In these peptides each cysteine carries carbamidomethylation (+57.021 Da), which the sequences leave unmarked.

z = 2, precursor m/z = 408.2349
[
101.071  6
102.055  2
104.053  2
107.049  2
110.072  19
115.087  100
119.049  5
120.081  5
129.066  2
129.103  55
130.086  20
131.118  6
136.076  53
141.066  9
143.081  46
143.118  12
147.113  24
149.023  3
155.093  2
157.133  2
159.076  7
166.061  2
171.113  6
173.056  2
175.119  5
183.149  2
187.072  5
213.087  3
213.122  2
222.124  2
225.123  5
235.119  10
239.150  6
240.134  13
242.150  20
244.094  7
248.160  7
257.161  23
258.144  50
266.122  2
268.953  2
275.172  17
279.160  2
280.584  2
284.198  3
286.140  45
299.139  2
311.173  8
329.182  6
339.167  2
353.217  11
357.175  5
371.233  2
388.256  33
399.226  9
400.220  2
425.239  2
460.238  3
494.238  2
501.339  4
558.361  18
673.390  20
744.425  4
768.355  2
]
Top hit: AADGILQK
Estimated probability: 99%
Elemental formula: C35H62N10O12
Error: +0.5 ppm
Bond coverage: 7 of 7
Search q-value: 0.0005
Source protein: Pyridine nucleotide-disulfide oxidoreductase (FUT82_09305, A0A0B7GWH3)
Residues: 418-425
Fragment matches:
- 101.071: imm Q
- 115.087: a2+
- 129.103: y1-H2O+
- 130.086: y1-NH3+
- 143.081: b2+
- 143.118: internal-GI-CO
- 147.113: y1+
- 159.076: internal-AD-CO
- 171.113: internal-GI
- 173.056: internal-DG
- 187.072: internal-AD
- 242.150: internal-LQ
- 244.094: internal-ADG
- 257.161: y2-H2O+
- 258.144: y2-NH3+
- 275.172: y2+
- 284.198: internal-GIL
- 286.140: internal-DGI
- 357.175: internal-ADGI
- 388.256: y3+
- 399.226: prec-H2O++
- 501.339: y4+
- 558.361: y5+
- 673.390: y6+
- 744.425: y7+

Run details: Experimental condition: material: cell pellet. The peptides come from proteins digested with trypsin. The measurements were made on Q Exactive.